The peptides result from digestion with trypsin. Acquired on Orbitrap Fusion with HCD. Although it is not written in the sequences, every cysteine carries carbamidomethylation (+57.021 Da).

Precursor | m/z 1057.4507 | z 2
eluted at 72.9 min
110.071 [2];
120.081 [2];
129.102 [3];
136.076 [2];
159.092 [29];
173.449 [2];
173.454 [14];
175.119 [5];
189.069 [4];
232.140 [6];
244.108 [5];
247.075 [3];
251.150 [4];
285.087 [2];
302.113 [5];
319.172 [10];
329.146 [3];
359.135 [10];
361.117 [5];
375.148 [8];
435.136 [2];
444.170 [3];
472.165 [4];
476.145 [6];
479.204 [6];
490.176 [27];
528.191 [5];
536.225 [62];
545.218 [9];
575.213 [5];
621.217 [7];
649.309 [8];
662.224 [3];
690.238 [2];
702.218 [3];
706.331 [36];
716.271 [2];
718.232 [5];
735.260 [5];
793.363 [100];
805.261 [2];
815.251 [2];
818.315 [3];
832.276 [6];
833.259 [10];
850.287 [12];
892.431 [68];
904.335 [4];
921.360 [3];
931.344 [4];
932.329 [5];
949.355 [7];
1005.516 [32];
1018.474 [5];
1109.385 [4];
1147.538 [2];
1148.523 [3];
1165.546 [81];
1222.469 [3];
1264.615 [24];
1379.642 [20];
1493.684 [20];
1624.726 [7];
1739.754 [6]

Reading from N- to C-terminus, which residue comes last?
Arginine, i.e. R.

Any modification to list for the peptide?
No reportable modification.

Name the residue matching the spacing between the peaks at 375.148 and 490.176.
Gap of 115.028 observed, consistent with residue mass 115.027 for aspartate (D).

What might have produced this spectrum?
MGWDMNDVCIVSGIGCSGR
Confidence: almost certain, 99%

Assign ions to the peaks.
793.36 y8, 1165.55 y11, 892.43 y9, 536.23 y5, 706.33 y7, 1005.52 y10, 159.09 imm. W, 490.18 b4, 1264.62 y12, 1493.68 y14, 1379.64 y13, 850.29 b7, 359.14 internal GWD, 833.26 b7-NH3, 319.17 y3, 649.31 y6, 375.15 b3, 1624.73 y15, 949.36 b8, 621.22 b5, 479.20 y4, 1739.75 y16, 832.28 b7-H2O, 232.14 y2, 476.15 internal DMND, 735.26 b6, 718.23 b6-NH3, 302.11 internal WD, 361.12 internal DMN, 244.11 internal GW, 932.33 b8-NH3, 175.12 y1, 1109.39 b9, 931.34 b8-H2O, 472.17 b4-H2O, 189.07 b2, 1222.47 b10, 329.15 internal NDV, 1148.52 y11-NH3, 921.36 a8, 247.08 internal DM, 1147.54 y11-H2O

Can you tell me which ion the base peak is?
The ion observed at m/z 793.363 is y8. It represents the last 8 residues (SGIGCSGR), charge 1+.

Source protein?
2-oxoglutarate oxidoreductase, beta subunit (oorB, A0AA86DZE6, Sulfurospirillum multivorans), residues 38 to 56.